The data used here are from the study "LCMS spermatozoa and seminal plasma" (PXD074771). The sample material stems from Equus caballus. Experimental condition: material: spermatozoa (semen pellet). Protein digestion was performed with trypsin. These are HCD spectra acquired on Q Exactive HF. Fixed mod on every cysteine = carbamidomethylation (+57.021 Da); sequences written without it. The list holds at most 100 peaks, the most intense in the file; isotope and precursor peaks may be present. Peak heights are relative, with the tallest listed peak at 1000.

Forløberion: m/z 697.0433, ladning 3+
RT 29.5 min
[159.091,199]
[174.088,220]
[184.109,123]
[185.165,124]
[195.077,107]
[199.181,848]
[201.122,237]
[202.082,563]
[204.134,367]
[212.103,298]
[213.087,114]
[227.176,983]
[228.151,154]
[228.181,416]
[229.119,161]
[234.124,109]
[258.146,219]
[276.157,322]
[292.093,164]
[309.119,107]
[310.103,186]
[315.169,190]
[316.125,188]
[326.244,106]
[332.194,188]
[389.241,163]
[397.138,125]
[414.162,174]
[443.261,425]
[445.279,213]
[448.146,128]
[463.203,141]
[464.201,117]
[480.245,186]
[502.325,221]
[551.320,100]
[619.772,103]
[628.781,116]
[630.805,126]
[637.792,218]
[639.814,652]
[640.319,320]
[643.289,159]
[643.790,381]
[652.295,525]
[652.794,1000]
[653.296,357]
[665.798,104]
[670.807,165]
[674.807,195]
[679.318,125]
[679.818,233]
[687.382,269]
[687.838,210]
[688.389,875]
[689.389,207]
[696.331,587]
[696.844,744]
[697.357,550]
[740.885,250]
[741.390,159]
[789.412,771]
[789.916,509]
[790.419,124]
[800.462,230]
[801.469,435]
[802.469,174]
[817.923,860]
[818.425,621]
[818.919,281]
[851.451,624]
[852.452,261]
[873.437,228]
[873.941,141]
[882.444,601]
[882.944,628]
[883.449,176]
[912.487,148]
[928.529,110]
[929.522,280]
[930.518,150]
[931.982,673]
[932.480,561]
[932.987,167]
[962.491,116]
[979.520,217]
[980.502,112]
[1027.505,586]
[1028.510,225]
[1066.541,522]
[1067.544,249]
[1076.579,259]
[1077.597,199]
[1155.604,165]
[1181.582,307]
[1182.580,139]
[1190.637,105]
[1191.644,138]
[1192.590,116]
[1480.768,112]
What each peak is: 199.181 -> a2, 201.122 -> y2-NH3, 227.176 -> b2, 326.244 -> b3, 443.261 -> y4, 551.320 -> PPEVK internal, 740.885 -> y13^2+, 741.390 -> y13^2+ iso1, 789.412 -> y14^2+, 789.916 -> y14^2+ iso1, 790.419 -> y14^2+ iso2, 817.923 -> y15^2+, 818.425 -> y15^2+ iso1, 818.919 -> y15^2+ iso2, 873.437 -> y16-H2O^2+, 873.941 -> y16-H2O^2+ iso1, 882.444 -> y16^2+, 882.944 -> y16^2+ iso1, 883.449 -> y16^2+ iso2, 931.982 -> y17^2+, 932.480 -> y17^2+ iso1, 932.987 -> y17^2+ iso2, 979.520 -> y18-H2O^2+, 1027.505 -> y9, 1028.510 -> y9 iso1, 1155.604 -> y10, 1480.768 -> y13
ID: LLVEGPPEVKPEETQPQAK
Match confidence: confident
Monoisotopic mass: 2088.1103 Da
Precursor mass error: -1.1 ppm
Matched intensity: 36%
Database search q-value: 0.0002
From protein: Basal cell adhesion molecule (BCAM, A0A9L0SUV9)
Residues: 461-479
Another precursor seems to contribute: NPDSQYGELIEK/2 at m/z 696.84, with 212.103 -> b2, 276.157 -> y2, 389.241 -> y3, 414.162 -> b4, 502.325 -> y4, 688.389 -> y6, 851.451 -> y7, 1066.541 -> y9